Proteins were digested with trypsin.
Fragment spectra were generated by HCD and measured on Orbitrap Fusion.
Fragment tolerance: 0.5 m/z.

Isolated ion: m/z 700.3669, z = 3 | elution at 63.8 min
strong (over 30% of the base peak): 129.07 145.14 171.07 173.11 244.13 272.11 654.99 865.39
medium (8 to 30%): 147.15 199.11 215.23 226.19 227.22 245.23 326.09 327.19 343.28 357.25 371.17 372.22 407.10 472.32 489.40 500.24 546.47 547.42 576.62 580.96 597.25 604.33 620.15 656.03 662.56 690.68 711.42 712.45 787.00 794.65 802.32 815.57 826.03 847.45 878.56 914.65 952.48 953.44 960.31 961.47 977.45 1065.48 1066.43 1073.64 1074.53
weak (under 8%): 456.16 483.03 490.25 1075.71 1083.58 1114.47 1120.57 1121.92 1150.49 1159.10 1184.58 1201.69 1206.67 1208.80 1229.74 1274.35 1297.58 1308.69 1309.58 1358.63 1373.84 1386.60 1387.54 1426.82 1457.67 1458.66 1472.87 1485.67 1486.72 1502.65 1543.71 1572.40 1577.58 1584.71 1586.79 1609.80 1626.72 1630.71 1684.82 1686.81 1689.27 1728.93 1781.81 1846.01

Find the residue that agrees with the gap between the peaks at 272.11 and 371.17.
The spacing of 99.06 matches valine (V), whose residue mass is 99.07.

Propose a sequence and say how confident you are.
TAVVVGC(triox)ITDDVRIHDIPK
Certainty: highly likely
Also possible: none

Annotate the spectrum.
{"129.07": "y(1)-H2O+", "145.14": "a(2)+", "147.15": "y(1)+", "173.11": "b(2)+", "226.19": "y(2)-H2O+", "227.22": "y(2)-NH3+", "244.13": "y(2)+", "272.11": "b(3)+", "357.25": "y(3)+", "371.17": "b(4)+", "472.32": "y(4)+", "489.40": "y(8)++", "604.33": "y(10)++", "654.99": "y(11)++", "711.42": "y(12)++", "787.00": "y(13)++", "815.57": "y(14)++", "865.39": "y(15)++", "878.56": "y(7)+", "914.65": "y(16)++", "977.45": "y(8)+ or b(18)++", "1308.69": "y(11)+", "1728.93": "y(15)+"}

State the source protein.
Large ribosomal subunit protein uL15/eL18 domain-containing protein (XELAEV_18037699mg, A0A974HAN7), residues 136 to 154; it is shared, with other genes numbering 3.

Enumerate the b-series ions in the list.
b2, b3 and b4.

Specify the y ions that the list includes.
y1, y2, y3, y4, y7, y8, y10, y11, y12, y13, y14, y15 and y16.

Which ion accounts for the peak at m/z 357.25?
Ion y(3)+ is the peak at m/z 357.25: the last 3 residues (IPK), charge 1+.